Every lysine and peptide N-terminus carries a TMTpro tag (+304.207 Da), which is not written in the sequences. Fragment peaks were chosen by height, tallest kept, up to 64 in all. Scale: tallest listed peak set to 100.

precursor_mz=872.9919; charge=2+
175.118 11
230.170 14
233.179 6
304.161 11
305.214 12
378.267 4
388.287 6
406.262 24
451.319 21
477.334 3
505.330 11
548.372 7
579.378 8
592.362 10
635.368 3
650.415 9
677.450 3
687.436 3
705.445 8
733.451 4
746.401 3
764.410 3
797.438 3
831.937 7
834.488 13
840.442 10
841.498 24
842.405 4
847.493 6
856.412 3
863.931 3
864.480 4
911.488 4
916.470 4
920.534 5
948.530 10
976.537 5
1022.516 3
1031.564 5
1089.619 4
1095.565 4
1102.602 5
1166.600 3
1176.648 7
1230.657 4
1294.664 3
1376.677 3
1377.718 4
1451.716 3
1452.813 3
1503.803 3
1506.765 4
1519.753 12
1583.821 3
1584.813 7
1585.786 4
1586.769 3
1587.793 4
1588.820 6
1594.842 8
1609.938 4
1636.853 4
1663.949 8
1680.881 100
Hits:
1. TVSLENM[Oxidation]AQK, secure
Modifications: oxidation on M7
Formula: C62[13C]14H131N15[15N]4O24S
Error: +0.4 ppm
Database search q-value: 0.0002
From protein: Dystonin (Dst, Q91ZU6)
Residues: 4985-4994
Taxon: Mus musculus
Annotated peaks:
ion	m/z
y1	451.319
y2	579.378
y3	650.415
y5	911.488
b1	406.262
b2	505.330
b3	592.362
b4	705.445
b5	834.488
b6	948.530
b7	1095.565
b8	1166.600
b9	1294.664
y4-CH4SO	733.451
y5-CH4SO	847.493
y6-CH4SO	976.537
y6-H2O	1022.516
y7-CH4SO	1089.619
y8-CH4SO	1176.648
b4-H2O	687.436
b7-CH4SO	1031.564
b8-CH4SO	1102.602
b9-CH4SO	1230.657
a1	378.267
a2	477.334
a4	677.450
a6	920.534
p-NH3++	864.480
cleaved tag	305.214

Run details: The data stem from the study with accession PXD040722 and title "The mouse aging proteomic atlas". Organism(s): Mus musculus. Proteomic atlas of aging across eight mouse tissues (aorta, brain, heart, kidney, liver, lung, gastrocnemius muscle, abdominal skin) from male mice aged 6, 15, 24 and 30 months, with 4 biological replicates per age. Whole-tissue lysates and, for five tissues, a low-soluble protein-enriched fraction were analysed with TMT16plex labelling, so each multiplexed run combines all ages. The sample: strain: C57BL/6J; genotype: wild type; mixed in run: ages 6, 15, 24 and 30 months. The sample was digested using trypsin. Instrument = Orbitrap Fusion Lumos.